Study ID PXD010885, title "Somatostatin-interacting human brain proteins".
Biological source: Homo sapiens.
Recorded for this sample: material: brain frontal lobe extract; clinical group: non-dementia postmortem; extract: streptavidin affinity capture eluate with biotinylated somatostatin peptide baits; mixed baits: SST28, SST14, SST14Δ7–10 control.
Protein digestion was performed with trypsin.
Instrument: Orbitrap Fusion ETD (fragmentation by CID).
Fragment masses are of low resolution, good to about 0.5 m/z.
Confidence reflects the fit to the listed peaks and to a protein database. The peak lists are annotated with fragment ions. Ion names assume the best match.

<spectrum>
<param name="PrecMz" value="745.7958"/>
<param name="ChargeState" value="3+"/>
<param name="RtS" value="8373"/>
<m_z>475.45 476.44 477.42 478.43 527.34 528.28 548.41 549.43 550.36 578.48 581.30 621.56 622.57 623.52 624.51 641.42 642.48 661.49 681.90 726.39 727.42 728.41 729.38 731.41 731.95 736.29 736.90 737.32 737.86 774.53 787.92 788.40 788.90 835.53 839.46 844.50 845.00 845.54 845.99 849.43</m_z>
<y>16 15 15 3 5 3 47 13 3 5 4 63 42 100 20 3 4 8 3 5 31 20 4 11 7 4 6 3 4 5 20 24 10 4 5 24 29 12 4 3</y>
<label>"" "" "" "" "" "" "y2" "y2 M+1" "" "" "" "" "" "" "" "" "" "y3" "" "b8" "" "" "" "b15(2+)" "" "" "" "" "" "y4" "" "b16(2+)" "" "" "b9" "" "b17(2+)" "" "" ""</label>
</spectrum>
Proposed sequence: VTIAQGGVLPNIQAVLLPK[iTRAQ8plex] (prob. 85%)
Modifications: an iTRAQ 8-plex tag on K19
Intensity explained: 24%
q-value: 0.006
Precursor neutral mass: 2234.366 Da
Order not shown by the fragments: V1-V8, P10-V15, P18-K19